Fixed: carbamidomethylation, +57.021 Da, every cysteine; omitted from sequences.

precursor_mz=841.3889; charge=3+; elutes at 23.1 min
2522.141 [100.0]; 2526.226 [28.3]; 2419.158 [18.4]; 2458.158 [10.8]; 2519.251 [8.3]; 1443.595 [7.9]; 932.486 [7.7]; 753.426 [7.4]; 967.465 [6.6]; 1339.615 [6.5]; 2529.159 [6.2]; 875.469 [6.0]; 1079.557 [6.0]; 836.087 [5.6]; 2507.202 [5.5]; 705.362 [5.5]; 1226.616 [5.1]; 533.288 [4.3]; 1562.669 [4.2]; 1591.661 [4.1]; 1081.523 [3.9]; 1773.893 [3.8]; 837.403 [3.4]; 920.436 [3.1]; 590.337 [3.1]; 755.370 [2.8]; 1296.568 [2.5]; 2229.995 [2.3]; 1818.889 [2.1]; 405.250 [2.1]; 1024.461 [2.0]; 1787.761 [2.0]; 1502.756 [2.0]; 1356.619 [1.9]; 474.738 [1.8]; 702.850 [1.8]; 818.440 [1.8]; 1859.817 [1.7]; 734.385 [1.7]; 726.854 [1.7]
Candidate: YRLWVDSCSEM(ox)FGGLDICAVK, fairly high, 90%
Mods: oxidation on M11
Elemental formula: C110H168N28O34S3
Calculated monoisotopic mass: 2521.1440 Da
Explained intensity: 47%
Protein's organism: Mus musculus
Observed mass: 2521.145 Da
Fragment annotation:
590.337 y5
705.362 y6
818.440 y7
875.469 y8
932.486 y9
1079.557 y10
1296.568 b10
1443.595 b11
2522.141 precursor

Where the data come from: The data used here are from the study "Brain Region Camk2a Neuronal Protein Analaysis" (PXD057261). organism=Mus musculus. Camk2a+ excitatory neurons in mice were labelled in vivo with a cell-type-specific BONCAT tool (mutant PheRS expressed under Camk2a-Cre), brain regions were dissected, and labelled nascent proteins were enriched and analysed by LC-MS. These runs compare cortex from a BONCAT transgenic mouse with a wild-type background control to identify labelled neuronal proteins. Experimental condition: extract: BONCAT-labelled protein enrichment (DBCO beads). Enzyme used for proteolysis: trypsin. The experiment used timsTOF Pro as its mass spectrometer.